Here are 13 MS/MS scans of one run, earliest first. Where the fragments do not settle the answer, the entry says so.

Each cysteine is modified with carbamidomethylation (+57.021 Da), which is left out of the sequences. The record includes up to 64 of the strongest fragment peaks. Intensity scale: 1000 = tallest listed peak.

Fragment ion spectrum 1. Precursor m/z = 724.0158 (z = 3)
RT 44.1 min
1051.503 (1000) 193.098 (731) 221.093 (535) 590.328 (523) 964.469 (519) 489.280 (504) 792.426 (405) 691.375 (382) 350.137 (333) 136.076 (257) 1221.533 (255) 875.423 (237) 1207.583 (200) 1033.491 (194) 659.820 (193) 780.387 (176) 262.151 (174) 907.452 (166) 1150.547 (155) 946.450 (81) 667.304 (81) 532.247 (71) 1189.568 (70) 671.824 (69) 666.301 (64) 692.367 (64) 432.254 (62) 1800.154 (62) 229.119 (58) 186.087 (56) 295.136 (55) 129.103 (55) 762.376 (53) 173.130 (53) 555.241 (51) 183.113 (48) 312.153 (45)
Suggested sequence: GYEVTVENAGVSGDTTTGGLSR
Reliability: 0.99
Cleavages seen: 12 of 21 | Order not fixed by the main ion series: G1-Y2, V4-A9, G10-V11, G19-L20, S21-R22
Peak labels:
1051.503 (1000)[y11] 193.098 (731)[a2] 221.093 (535)[b2] 590.328 (523)[y6] 964.469 (519)[y10] 489.280 (504)[y5] 792.426 (405)[y8] 691.375 (382)[y7] 350.137 (333)[b3] 136.076 (257)[imm. Y] 1221.533 (255)[unknown] 875.423 (237)[unknown] 1207.583 (200)[y13] 1033.491 (194)[y11-H2O] 659.820 (193)[unknown] 780.387 (176)[unknown] 262.151 (174)[y2] 907.452 (166)[y9] 1150.547 (155)[unknown] 946.450 (81)[y10-H2O] 667.304 (81)[unknown] 532.247 (71)[b5-H2O] 1189.568 (70)[y13-H2O] 671.824 (69)[unknown] 666.301 (64)[unknown] 692.367 (64)[unknown] 432.254 (62)[y4] 1800.154 (62)[unknown] 229.119 (58)[EV internal] 186.087 (56)[NA internal] 295.136 (55)[unknown] 129.103 (55)[unknown] 762.376 (53)[unknown] 173.130 (53)[unknown] 555.241 (51)[unknown] 183.113 (48)[unknown] 312.153 (45)[unknown]

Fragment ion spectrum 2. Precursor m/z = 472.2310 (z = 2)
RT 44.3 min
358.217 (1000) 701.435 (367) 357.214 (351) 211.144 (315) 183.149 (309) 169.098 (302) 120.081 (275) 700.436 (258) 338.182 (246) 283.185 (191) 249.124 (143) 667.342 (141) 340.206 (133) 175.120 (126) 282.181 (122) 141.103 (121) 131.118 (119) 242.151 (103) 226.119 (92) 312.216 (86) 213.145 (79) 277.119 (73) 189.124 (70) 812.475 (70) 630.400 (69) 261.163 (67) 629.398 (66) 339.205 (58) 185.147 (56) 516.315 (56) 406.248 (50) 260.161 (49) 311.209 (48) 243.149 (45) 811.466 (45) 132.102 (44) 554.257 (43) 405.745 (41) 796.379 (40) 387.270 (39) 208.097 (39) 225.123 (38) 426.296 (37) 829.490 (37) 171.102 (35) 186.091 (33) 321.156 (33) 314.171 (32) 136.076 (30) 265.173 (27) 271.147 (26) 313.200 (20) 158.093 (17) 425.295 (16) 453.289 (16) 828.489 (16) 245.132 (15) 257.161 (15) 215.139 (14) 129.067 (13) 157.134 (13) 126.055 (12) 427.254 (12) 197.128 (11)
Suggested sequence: FELTDYR
Reliability: 0.98
Cleavages seen: 5 of 6 | Order not fixed by the main ion series: T4-D5
Peak labels:
358.217 (1000)[unknown] 701.435 (367)[unknown] 357.214 (351)[unknown] 211.144 (315)[unknown] 183.149 (309)[unknown] 169.098 (302)[unknown] 120.081 (275)[imm. F] 700.436 (258)[unknown] 338.182 (246)[y2] 283.185 (191)[unknown] 249.124 (143)[a2] 667.342 (141)[y5] 340.206 (133)[unknown] 175.120 (126)[y1] 282.181 (122)[unknown] 141.103 (121)[unknown] 131.118 (119)[unknown] 242.151 (103)[unknown] 226.119 (92)[unknown] 312.216 (86)[unknown] 213.145 (79)[unknown] 277.119 (73)[b2] 189.124 (70)[unknown] 812.475 (70)[unknown] 630.400 (69)[unknown] 261.163 (67)[unknown] 629.398 (66)[unknown] 339.205 (58)[unknown] 185.147 (56)[unknown] 516.315 (56)[unknown] 406.248 (50)[unknown] 260.161 (49)[unknown] 311.209 (48)[unknown] 243.149 (45)[unknown] 811.466 (45)[unknown] 132.102 (44)[unknown] 554.257 (43)[y4] 405.745 (41)[unknown] 796.379 (40)[y6] 387.270 (39)[unknown] 208.097 (39)[unknown] 225.123 (38)[unknown] 426.296 (37)[unknown] 829.490 (37)[unknown] 171.102 (35)[unknown] 186.091 (33)[unknown] 321.156 (33)[y2-NH3] 314.171 (32)[unknown] 136.076 (30)[imm. Y] 265.173 (27)[unknown] 271.147 (26)[unknown] 313.200 (20)[unknown] 158.093 (17)[y1-NH3] 425.295 (16)[unknown] 453.289 (16)[unknown] 828.489 (16)[unknown] 245.132 (15)[unknown] 257.161 (15)[unknown] 215.139 (14)[unknown] 129.067 (13)[unknown] 157.134 (13)[unknown] 126.055 (12)[unknown] 427.254 (12)[unknown] 197.128 (11)[unknown]
Probably mixed in: LQAIEIVR (2+, m/z 471.29): 242.15 (b2) | 387.27 (y3) | 516.32 (y4) | 629.40 (y5) | 700.44 (y6) | 828.49 (y7)

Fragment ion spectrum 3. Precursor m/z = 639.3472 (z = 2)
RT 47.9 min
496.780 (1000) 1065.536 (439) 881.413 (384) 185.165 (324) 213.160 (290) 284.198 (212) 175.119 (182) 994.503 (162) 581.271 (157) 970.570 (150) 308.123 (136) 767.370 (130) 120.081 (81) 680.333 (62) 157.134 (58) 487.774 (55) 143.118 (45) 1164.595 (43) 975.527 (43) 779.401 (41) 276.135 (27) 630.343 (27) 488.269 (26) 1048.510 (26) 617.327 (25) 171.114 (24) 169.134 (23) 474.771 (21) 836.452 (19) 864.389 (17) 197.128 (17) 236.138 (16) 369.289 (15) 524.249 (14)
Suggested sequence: IVAINSVGFSDR
Reliability: 0.99
Cleavages seen: 9 of 11 | Order not fixed by the main ion series: F9-D11
Peak labels:
496.780 (1000)[unknown] 1065.536 (439)[y10] 881.413 (384)[y8] 185.165 (324)[a2] 213.160 (290)[b2] 284.198 (212)[b3] 175.119 (182)[y1] 994.503 (162)[y9] 581.271 (157)[y5] 970.570 (150)[unknown] 308.123 (136)[unknown] 767.370 (130)[y7] 120.081 (81)[imm. F] 680.333 (62)[y6] 157.134 (58)[unknown] 487.774 (55)[unknown] 143.118 (45)[VA-CO internal] 1164.595 (43)[y11] 975.527 (43)[unknown] 779.401 (41)[unknown] 276.135 (27)[unknown] 630.343 (27)[precursor-H2O^2] 488.269 (26)[unknown] 1048.510 (26)[y10-NH3] 617.327 (25)[unknown] 171.114 (24)[VA internal] 169.134 (23)[unknown] 474.771 (21)[unknown] 836.452 (19)[unknown] 864.389 (17)[y8-NH3] 197.128 (17)[unknown] 236.138 (16)[unknown] 369.289 (15)[unknown] 524.249 (14)[y4]

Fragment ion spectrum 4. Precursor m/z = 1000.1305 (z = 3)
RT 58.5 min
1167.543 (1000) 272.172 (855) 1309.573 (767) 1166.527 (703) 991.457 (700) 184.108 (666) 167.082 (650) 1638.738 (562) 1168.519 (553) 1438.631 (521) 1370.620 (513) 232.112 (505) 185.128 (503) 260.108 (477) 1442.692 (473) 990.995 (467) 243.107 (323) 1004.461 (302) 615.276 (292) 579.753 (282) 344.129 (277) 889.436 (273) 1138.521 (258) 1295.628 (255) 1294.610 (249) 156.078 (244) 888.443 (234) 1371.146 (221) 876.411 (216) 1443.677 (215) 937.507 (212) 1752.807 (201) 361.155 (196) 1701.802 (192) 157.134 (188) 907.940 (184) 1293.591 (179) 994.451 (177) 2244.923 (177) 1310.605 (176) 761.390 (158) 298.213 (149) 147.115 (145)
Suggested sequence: QMTSSGFSNVHALSIEGNFDDCQNLVK
Reliability: 0.90
Cleavages seen: 10 of 26 | Order not fixed by the main ion series: Q1-M2, S4-L13, S14-I15, G17-N18, C22-V26
Peak labels:
1167.543 (1000)[unknown] 272.172 (855)[unknown] 1309.573 (767)[y11] 1166.527 (703)[unknown] 991.457 (700)[y8] 184.108 (666)[unknown] 167.082 (650)[unknown] 1638.738 (562)[y14] 1168.519 (553)[unknown] 1438.631 (521)[y12] 1370.620 (513)[unknown] 232.112 (505)[a2] 185.128 (503)[unknown] 260.108 (477)[b2] 1442.692 (473)[unknown] 990.995 (467)[unknown] 243.107 (323)[unknown] 1004.461 (302)[b19^2] 615.276 (292)[b12-H2O^2] 579.753 (282)[b11-H2O^2] 344.129 (277)[b3-NH3] 889.436 (273)[unknown] 1138.521 (258)[y9] 1295.628 (255)[unknown] 1294.610 (249)[unknown] 156.078 (244)[unknown] 888.443 (234)[unknown] 1371.146 (221)[unknown] 876.411 (216)[y7] 1443.677 (215)[unknown] 937.507 (212)[unknown] 1752.807 (201)[unknown] 361.155 (196)[b3] 1701.802 (192)[unknown] 157.134 (188)[unknown] 907.940 (184)[unknown] 1293.591 (179)[unknown] 994.451 (177)[precursor-NH3^3] 2244.923 (177)[unknown] 1310.605 (176)[y24-H2O^2] 761.390 (158)[y6] 298.213 (149)[unknown] 147.115 (145)[y1]

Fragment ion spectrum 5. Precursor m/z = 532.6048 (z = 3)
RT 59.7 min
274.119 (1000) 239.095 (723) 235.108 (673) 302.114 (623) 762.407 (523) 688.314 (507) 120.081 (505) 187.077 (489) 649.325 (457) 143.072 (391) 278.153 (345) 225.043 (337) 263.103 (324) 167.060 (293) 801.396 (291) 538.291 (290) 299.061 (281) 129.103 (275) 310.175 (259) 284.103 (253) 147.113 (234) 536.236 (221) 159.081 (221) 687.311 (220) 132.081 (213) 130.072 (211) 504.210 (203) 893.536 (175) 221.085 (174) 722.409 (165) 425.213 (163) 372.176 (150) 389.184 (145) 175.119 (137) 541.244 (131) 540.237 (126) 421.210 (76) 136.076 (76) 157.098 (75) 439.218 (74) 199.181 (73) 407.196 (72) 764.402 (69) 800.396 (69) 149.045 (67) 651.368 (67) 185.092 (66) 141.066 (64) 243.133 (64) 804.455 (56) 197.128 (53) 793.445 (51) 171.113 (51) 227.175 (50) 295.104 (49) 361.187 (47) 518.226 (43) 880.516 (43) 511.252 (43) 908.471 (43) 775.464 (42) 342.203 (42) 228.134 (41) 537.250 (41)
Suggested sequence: GELPSGFDAAIVEYK
Reliability: 0.90
Cleavages seen: 8 of 14 | Order not fixed by the main ion series: G1-F7
Peak labels:
274.119 (1000)[unknown] 239.095 (723)[unknown] 235.108 (673)[unknown] 302.114 (623)[unknown] 762.407 (523)[unknown] 688.314 (507)[unknown] 120.081 (505)[imm. F] 187.077 (489)[unknown] 649.325 (457)[unknown] 143.072 (391)[unknown] 278.153 (345)[unknown] 225.043 (337)[unknown] 263.103 (324)[unknown] 167.060 (293)[unknown] 801.396 (291)[unknown] 538.291 (290)[y4] 299.061 (281)[unknown] 129.103 (275)[y1-H2O] 310.175 (259)[y2] 284.103 (253)[unknown] 147.113 (234)[y1] 536.236 (221)[unknown] 159.081 (221)[unknown] 687.311 (220)[unknown] 132.081 (213)[unknown] 130.072 (211)[unknown] 504.210 (203)[unknown] 893.536 (175)[unknown] 221.085 (174)[unknown] 722.409 (165)[y6] 425.213 (163)[unknown] 372.176 (150)[unknown] 389.184 (145)[unknown] 175.119 (137)[unknown] 541.244 (131)[unknown] 540.237 (126)[unknown] 421.210 (76)[y3-H2O] 136.076 (76)[imm. Y] 157.098 (75)[unknown] 439.218 (74)[y3] 199.181 (73)[unknown] 407.196 (72)[unknown] 764.402 (69)[unknown] 800.396 (69)[unknown] 149.045 (67)[unknown] 651.368 (67)[y5] 185.092 (66)[unknown] 141.066 (64)[unknown] 243.133 (64)[unknown] 804.455 (56)[unknown] 197.128 (53)[unknown] 793.445 (51)[y7] 171.113 (51)[unknown] 227.175 (50)[unknown] 295.104 (49)[unknown] 361.187 (47)[unknown] 518.226 (43)[unknown] 880.516 (43)[unknown] 511.252 (43)[unknown] 908.471 (43)[y8] 775.464 (42)[unknown] 342.203 (42)[unknown] 228.134 (41)[unknown] 537.250 (41)[unknown]
Probably mixed in: DWIIEEMK (2+, m/z 532.26): 278.15 (y2) | 302.11 (b2) | 407.20 (y3) | 536.24 (y4) | 649.33 (y5) | 762.41 (y6)

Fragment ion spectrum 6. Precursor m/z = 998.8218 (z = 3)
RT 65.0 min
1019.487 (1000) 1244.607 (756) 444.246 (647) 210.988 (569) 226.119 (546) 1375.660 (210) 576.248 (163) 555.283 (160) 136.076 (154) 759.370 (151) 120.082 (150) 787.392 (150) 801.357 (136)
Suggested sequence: AKDEITEPGASLYFVEPQPYWEPAEK
Reliability: 0.60
Peak labels:
1019.487 (1000)[y8] 1244.607 (756)[y10] 444.246 (647)[y4] 210.988 (569)[unknown] 226.119 (546)[PQ internal] 1375.660 (210)[b13] 576.248 (163)[PYWE internal] 555.283 (160)[y5-H2O] 136.076 (154)[imm. Y] 759.370 (151)[y6] 120.082 (150)[imm. F] 787.392 (150)[b7] 801.357 (136)[PQPYWE internal]

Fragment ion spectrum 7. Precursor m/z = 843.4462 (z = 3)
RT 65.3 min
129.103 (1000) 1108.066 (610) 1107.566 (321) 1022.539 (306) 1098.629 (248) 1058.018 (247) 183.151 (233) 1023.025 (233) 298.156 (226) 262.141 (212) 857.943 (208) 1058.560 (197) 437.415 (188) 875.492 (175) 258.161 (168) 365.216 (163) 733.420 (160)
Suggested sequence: KWVADTLGEAAVGAHFAAVSTALDK
Reliability: 0.90
Cleavages seen: 6 of 24 | Order not fixed by the main ion series: K1-W2, V3-L7, G8-H15, V19-L23, D24-K25
Peak labels:
129.103 (1000)[y1-H2O] 1108.066 (610)[y23^2 M+1] 1107.566 (321)[y23^2] 1022.539 (306)[y10] 1098.629 (248)[unknown] 1058.018 (247)[unknown] 183.151 (233)[unknown] 1023.025 (233)[unknown] 298.156 (226)[b2-NH3] 262.141 (212)[y2] 857.943 (208)[y18^2] 1058.560 (197)[unknown] 437.415 (188)[unknown] 875.492 (175)[y9] 258.161 (168)[unknown] 365.216 (163)[unknown] 733.420 (160)[y7]

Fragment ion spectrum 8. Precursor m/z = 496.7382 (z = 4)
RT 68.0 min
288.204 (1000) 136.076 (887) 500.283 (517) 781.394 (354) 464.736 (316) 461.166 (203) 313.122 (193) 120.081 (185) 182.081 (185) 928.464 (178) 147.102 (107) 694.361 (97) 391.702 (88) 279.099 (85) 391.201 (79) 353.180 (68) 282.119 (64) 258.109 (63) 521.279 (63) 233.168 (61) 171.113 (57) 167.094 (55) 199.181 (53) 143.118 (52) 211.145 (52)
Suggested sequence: EAYDMYGILFSGHPDLR
Reliability: 0.90
Cleavages seen: 6 of 16 | Order not fixed by the main ion series: E1-I8, G12-H13, P14-D15, L16-R17
Peak labels:
288.204 (1000)[y2] 136.076 (887)[imm. Y] 500.283 (517)[y4] 781.394 (354)[y7] 464.736 (316)[y8^2] 461.166 (203)[b4-H2O] 313.122 (193)[unknown] 120.081 (185)[imm. F] 182.081 (185)[unknown] 928.464 (178)[y8] 147.102 (107)[unknown] 694.361 (97)[y6] 391.702 (88)[unknown] 279.099 (85)[YD internal] 391.201 (79)[y7^2] 353.180 (68)[unknown] 282.119 (64)[SGH internal] 258.109 (63)[unknown] 521.279 (63)[y9^2] 233.168 (61)[unknown] 171.113 (57)[GI internal] 167.094 (55)[unknown] 199.181 (53)[unknown] 143.118 (52)[GI-CO internal] 211.145 (52)[unknown]

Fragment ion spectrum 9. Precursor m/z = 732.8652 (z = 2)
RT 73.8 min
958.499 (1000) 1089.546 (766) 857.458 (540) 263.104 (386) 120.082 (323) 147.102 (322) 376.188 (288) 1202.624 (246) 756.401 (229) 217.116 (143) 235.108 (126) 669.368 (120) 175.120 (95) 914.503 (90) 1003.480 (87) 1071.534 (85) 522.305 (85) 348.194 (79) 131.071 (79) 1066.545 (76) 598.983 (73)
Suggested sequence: FDIMTTSFFLSR
Reliability: 0.99
Cleavages seen: 8 of 11 | Order not fixed by the main ion series: F1-D2, F9-S11
Peak labels:
958.499 (1000)[y8] 1089.546 (766)[y9] 857.458 (540)[y7] 263.104 (386)[b2] 120.082 (323)[imm. F] 147.102 (322)[unknown] 376.188 (288)[b3] 1202.624 (246)[y10] 756.401 (229)[y6] 217.116 (143)[unknown] 235.108 (126)[a2] 669.368 (120)[y5] 175.120 (95)[y1] 914.503 (90)[unknown] 1003.480 (87)[unknown] 1071.534 (85)[y9-H2O] 522.305 (85)[y4] 348.194 (79)[a3] 131.071 (79)[unknown] 1066.545 (76)[unknown] 598.983 (73)[unknown]

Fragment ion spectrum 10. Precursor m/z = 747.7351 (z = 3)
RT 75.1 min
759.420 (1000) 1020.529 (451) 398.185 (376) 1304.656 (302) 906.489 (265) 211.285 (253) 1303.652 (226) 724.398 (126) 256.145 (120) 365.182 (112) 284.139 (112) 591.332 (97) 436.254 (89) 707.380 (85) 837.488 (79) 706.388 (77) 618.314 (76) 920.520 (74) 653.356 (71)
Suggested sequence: QPVGVTAAITPWNFPAAMITR
Reliability: 0.90
Cleavages seen: 8 of 20 | Order not fixed by the main ion series: Q1-A7, P11-W12, P15-A16, A17-R21
Peak labels:
759.420 (1000)[y7] 1020.529 (451)[y9] 398.185 (376)[PWN internal] 1304.656 (302)[y11 M+1] 906.489 (265)[y8] 211.285 (253)[unknown] 1303.652 (226)[y11] 724.398 (126)[b8] 256.145 (120)[PW-CO internal] 365.182 (112)[b4-NH3] 284.139 (112)[PW internal] 591.332 (97)[y5] 436.254 (89)[unknown] 707.380 (85)[b8-NH3] 837.488 (79)[b9] 706.388 (77)[b8-H2O] 618.314 (76)[unknown] 920.520 (74)[b10-H2O] 653.356 (71)[b7]

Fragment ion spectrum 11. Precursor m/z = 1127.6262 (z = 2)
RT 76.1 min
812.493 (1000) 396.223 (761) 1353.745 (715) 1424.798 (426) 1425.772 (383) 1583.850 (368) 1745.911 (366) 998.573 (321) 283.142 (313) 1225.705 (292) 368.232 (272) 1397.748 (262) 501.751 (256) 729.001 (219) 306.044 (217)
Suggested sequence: LPGGAIYSAAGANLWPAATAILR
Reliability: 0.90
Cleavages seen: 7 of 22 | Order not fixed by the main ion series: L1-A5, Y7-A9, G11-A12, N13-L14, P16-R23
Peak labels:
812.493 (1000)[y8] 396.223 (761)[b5] 1353.745 (715)[y13] 1424.798 (426)[y14] 1425.772 (383)[unknown] 1583.850 (368)[unknown] 1745.911 (366)[y17] 998.573 (321)[y9] 283.142 (313)[unknown] 1225.705 (292)[y11] 368.232 (272)[unknown] 1397.748 (262)[unknown] 501.751 (256)[unknown] 729.001 (219)[unknown] 306.044 (217)[unknown]

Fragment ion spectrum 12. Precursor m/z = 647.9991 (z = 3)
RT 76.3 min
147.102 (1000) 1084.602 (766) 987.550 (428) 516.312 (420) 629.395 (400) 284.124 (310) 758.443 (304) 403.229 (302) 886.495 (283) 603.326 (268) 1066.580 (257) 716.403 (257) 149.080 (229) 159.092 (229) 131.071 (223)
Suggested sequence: LGMPADSWPTQELLDRL
Reliability: 0.90
Cleavages seen: 7 of 16 | Order not fixed by the main ion series: L1-W8, D15-L17
Peak labels:
147.102 (1000)[unknown] 1084.602 (766)[y9] 987.550 (428)[y8] 516.312 (420)[y4] 629.395 (400)[y5] 284.124 (310)[PAD internal] 758.443 (304)[y6] 403.229 (302)[y3] 886.495 (283)[y7] 603.326 (268)[unknown] 1066.580 (257)[y9-H2O] 716.403 (257)[unknown] 149.080 (229)[unknown] 159.092 (229)[imm. W] 131.071 (223)[unknown]

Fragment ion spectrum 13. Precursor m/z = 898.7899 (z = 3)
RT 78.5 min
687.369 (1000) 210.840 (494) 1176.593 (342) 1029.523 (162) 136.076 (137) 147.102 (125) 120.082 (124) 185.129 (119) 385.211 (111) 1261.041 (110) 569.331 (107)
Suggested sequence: ALAELAAASDVITYEFENVPVSAADK
Reliability: 0.60
Peak labels:
687.369 (1000)[y7] 210.840 (494)[unknown] 1176.593 (342)[y11] 1029.523 (162)[y10] 136.076 (137)[imm. Y] 147.102 (125)[unknown] 120.082 (124)[imm. F] 185.129 (119)[b2] 385.211 (111)[b4] 1261.041 (110)[unknown] 569.331 (107)[b6]

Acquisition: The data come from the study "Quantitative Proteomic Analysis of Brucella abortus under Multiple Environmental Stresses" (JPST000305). The material is from Brucella abortus. Sample conditions: strain: 104-M; material: cells. Peptides were produced with trypsin as the protease. The peptides were measured on Q Exactive.